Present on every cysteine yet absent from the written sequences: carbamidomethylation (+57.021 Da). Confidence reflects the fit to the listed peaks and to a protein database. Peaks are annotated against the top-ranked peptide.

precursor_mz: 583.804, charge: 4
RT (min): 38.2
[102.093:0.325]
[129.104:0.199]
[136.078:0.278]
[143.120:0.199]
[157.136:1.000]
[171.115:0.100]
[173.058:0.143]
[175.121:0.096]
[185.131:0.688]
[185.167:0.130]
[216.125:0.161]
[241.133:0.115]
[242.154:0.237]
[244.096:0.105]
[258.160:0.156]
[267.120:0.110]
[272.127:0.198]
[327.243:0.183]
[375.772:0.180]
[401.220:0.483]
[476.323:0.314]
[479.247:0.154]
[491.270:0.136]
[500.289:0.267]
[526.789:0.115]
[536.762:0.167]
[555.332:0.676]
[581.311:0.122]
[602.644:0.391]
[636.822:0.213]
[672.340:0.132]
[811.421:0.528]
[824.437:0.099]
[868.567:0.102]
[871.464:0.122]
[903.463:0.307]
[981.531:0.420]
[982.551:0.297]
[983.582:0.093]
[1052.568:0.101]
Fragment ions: 903.463: y17^2, 602.644: y17^3, 185.131: b2, 157.136: a2
Putative peptide: ALVDGAPTAIKEGVSKDDAEAM(+15.99)K
ID confidence: very low, 30%
Other possibilities: ALVDGAPTALKEGVSKDDAEAM(+15.99)K (very low, 30%)

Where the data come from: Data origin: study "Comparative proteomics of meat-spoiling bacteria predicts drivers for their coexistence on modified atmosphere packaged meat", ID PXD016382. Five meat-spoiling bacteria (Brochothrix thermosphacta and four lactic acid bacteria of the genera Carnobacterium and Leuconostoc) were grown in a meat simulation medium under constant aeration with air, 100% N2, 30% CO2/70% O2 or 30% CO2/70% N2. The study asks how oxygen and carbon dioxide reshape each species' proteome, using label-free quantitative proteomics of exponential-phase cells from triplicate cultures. The enzyme used for digestion was trypsin. Fragmentation: HCD; instrument: Q Exactive HF-X.